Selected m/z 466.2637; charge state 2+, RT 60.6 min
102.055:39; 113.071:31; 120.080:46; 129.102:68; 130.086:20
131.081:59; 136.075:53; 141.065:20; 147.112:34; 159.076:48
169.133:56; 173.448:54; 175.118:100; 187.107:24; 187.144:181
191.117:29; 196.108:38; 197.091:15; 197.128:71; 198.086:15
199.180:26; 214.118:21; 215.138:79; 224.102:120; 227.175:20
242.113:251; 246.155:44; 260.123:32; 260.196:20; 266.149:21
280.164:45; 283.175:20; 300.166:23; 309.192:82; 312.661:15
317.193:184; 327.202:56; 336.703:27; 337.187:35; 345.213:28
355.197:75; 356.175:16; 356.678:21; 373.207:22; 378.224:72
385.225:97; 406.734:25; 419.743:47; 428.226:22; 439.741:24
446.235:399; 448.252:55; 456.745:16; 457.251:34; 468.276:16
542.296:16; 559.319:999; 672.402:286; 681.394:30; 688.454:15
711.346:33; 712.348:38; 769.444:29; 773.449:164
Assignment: GTTILEAAR
Posterior probability: 0.99
Modified residues: none; Calculated mass: 930.5134 Da; Explained intensity: 71%; Bond coverage: 7 of 8; Neutral mass: 930.513 Da
Ions assigned:
175.12: y1
246.16: y2
317.19: y3
446.24: y4
559.32: y5
280.16: y5 2+
672.40: y6
336.70: y6 2+
773.45: y7
159.08: b2
260.12: b3
373.21: b4
300.17: y3-NH3
428.23: y4-H2O
542.30: y5-NH3
378.22: y7-H2O 2+
141.07: b2-H2O
242.11: b3-H2O
355.20: b4-H2O
468.28: b5-H2O
131.08: a2
345.21: a4
187.14: int(TI-CO)
197.13: int(TI-H2O)
199.18: int(IL-CO)
215.14: int(TI)
227.18: int(IL)
102.06: imm E

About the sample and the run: Recorded for this sample: material: cell lysate; treatment: vehicle (DMSO); time: 4 h. Digestion protease: trypsin. The experiment used Orbitrap Fusion as its mass spectrometer.